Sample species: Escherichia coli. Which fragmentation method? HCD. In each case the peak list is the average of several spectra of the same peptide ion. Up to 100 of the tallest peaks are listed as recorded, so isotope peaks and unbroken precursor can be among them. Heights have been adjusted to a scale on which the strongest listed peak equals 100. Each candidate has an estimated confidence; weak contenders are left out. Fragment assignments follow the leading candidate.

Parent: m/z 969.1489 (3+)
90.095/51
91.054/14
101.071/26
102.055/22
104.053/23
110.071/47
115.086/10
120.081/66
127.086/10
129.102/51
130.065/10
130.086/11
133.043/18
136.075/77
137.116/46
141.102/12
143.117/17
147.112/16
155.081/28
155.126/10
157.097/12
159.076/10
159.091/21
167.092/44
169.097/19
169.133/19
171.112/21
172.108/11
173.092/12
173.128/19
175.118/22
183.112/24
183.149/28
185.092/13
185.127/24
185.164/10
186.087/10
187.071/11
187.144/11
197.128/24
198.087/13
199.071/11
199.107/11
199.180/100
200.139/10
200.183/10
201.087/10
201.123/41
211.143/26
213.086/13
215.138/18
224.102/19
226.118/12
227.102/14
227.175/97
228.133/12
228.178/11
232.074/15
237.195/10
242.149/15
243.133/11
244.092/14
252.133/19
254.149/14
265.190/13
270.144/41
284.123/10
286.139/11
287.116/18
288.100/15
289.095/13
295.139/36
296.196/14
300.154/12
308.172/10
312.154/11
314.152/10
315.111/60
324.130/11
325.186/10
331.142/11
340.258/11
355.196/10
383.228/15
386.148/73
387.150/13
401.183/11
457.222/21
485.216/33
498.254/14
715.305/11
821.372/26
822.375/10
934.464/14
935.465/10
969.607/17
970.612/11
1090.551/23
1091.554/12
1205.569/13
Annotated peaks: {"147.112": "y1 +K", "498.254": "y4 +YST", "314.152": "y5++ +E", "821.372": "y6 +H(cam)", "934.464": "y7 +L", "1090.551": "y9 +GV", "1205.569": "y10 +D", "227.175": "b2 +IL", "340.258": "b3 +L", "129.102": "y1-H2O", "130.086": "y1-NH3", "199.180": "a2", "232.074": "int. GCA", "286.139": "int. IDG", "331.142": "int. GCAV", "457.222": "int. VEID", "102.055": "imm. E", "104.053": "imm. M", "110.071": "imm. H", "136.075": "imm. Y", "200.183": "a2 isotope", "228.178": "b2 isotope", "822.375": "y6 isotope", "935.465": "y7 isotope", "1091.554": "y9 isotope"}
Ranked matches:
#1 ILLSSMPGCAVT(cam)EVEIDGVLH(cam)EYSTK	more likely than not
#2 ILLSSMPGCAVT(cam)EVEIDGVLHE(cam)YSTK	less likely
Organism: Escherichia coli